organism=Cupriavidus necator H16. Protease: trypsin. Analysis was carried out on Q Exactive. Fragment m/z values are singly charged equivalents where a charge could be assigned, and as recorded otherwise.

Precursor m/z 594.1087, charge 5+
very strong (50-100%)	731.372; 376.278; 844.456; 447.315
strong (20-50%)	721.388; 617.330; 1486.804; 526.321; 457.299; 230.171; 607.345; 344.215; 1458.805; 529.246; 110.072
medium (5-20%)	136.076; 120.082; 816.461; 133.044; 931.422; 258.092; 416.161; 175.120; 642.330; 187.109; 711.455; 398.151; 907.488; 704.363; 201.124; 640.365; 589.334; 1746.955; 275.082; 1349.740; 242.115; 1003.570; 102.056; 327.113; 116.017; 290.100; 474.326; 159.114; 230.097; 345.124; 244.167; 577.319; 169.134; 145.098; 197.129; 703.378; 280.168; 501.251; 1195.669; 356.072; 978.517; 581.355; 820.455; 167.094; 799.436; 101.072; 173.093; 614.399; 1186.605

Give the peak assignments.
| m/z | ion |
|---|---|
| 376.278 | y1 |
| 447.315 | y2 |
| 607.345 | y3 |
| 721.388 | y4 |
| 820.455 | y5 |
| 907.488 | y6 |
| 344.215 | b1 |
| 457.299 | b2 |
| 617.330 | b3 |
| 731.372 | b4 |
| 844.456 | b5 |
| 703.378 | y4-H2O |
| 704.363 | y4-NH3 |
| 589.334 | a3 |
| 816.461 | a5 |
| 145.098 | int TA-CO |
| 159.114 | int SV-CO |
| 173.093 | int TA |
| 187.109 | int SV |
| 201.124 | int LS |
| 230.097 | int PC(cam)-CO |
| 258.092 | int PC(cam) |
| 275.082 | int C(cam)N |
| 290.100 | int SSD |
| 327.113 | int PC(cam)S-H2O |
| 345.124 | int PC(cam)S |
| 416.161 | int PC(cam)SA |
| 501.251 | int LC(cam)NI |
| 529.246 | int PC(cam)SAL |
| 642.330 | int PC(cam)SALL |
| 133.044 | Imm-C(cam) |
| 230.171 | tag ion |

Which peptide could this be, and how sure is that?
(tmt)-NLC(cam)NIPC(cam)SALLSSDITASVNC(cam)AK(tmt)
Match probability: 0.99
Could also be: nothing close

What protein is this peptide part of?
Lysozyme C (LYZ, P00698, Gallus gallus), residues 92 to 114.

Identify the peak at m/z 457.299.
The identity of the m/z 457.299 peak is b2: the first 2 residues (NL), charge 1+.

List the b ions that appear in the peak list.
b1, b2, b3, b4 and b5.

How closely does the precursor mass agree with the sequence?
Calculation gives m/z 594.1088, hence an error of -0.2 ppm.